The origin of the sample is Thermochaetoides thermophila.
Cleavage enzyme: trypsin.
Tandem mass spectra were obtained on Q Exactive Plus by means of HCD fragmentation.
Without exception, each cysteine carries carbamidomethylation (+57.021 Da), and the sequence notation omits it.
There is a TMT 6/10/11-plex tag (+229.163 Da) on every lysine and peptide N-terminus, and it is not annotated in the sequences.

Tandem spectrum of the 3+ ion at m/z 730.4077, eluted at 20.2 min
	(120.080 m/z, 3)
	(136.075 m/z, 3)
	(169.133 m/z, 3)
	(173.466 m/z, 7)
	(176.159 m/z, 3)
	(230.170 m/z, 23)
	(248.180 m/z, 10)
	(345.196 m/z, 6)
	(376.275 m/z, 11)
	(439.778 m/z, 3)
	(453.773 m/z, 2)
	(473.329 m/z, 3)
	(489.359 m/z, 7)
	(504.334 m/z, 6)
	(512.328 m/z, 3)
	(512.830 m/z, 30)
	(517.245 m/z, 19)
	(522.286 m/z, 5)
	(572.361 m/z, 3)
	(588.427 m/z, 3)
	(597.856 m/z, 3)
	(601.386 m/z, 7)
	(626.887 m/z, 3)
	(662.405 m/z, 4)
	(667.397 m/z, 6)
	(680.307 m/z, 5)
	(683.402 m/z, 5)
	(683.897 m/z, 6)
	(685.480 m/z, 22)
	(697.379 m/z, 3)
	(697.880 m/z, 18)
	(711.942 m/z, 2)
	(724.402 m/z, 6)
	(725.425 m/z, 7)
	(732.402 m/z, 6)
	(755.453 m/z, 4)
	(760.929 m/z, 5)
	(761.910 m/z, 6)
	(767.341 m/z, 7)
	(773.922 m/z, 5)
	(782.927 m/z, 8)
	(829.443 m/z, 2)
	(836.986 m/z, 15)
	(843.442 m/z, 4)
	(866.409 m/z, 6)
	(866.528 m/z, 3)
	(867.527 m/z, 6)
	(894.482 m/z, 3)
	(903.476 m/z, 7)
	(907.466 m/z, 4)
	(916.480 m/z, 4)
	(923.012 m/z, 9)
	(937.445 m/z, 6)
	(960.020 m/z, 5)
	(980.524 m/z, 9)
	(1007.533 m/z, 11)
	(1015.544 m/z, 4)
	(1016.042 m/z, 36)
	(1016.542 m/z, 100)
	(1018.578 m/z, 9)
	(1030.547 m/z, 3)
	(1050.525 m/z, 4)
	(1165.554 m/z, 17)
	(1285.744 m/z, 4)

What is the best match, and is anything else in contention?
* DGDYSVALDKYQK (prob. 99%)

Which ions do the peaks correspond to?
136.075: Imm-Y
230.170: tag ion
345.196: b1
376.275: y1
504.334: y2
512.830: y4++
517.245: b3
626.887: y6++
662.405: y7++
667.397: y3
680.307: b4
711.942: y8++
724.402: p-H2O+++
755.453: y9++
761.910: b10++
767.341: b5
836.986: y10++
843.442: b11++
866.409: b6
907.466: b12++
923.012: y12++
937.445: b7
1050.525: b8
1165.554: b9

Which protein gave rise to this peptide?
peptidylprolyl isomerase (CTHT_0046150, G0S9J9, Chaetomium thermophilum), residues 241 to 253.

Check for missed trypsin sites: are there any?
1: after K10.